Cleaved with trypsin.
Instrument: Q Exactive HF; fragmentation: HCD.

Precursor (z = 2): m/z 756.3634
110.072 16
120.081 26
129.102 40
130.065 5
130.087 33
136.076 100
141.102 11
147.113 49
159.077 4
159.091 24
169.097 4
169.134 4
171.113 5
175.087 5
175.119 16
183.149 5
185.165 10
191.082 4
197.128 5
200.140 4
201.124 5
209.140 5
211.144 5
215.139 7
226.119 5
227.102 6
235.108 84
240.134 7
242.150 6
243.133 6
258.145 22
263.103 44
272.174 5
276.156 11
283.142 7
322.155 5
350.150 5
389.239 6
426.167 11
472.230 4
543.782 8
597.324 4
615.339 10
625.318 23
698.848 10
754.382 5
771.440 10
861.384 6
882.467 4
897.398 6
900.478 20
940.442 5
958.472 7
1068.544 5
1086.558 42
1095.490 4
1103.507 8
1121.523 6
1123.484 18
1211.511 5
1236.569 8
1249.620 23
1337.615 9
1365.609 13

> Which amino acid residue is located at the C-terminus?
It is lysine (K).

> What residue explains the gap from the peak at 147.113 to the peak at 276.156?
The gap equals 129.043 and corresponds to glutamate (E), which has a residue mass of 129.043.

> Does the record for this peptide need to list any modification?
None to report.

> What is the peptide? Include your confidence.
  DFYWERPELEK 99%

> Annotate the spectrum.
imm(F) 120.081
y1-H2O 129.102
y1-NH3 130.087
imm(Y) 136.076
y1 147.113
imm(W) 159.091
internal EL-CO 215.139
internal PE 227.102
a2 235.108
internal EL 243.133
y2-H2O 258.145
b2 263.103
y2 276.156
internal YW-CO 322.155
internal YW 350.150
y3 389.239
b3 426.167
internal WER 472.230
y8²⁺ 543.782
y5-H2O 597.324
y5 615.339
y9²⁺ 625.318
y10²⁺ 698.848
y6 771.440
y7-H2O 882.467
y7 900.478
y8-H2O 1068.544
y8 1086.558
a8 1095.490
b8 1123.484
b9 1236.569
y9 1249.620
a10 1337.615
b10 1365.609

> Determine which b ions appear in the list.
b2, b3, b8, b9 and b10.

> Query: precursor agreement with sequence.
Taking 756.3619 as the calculated m/z, the error equals +2.0 ppm.

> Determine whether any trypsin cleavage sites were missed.
Zero missed sites.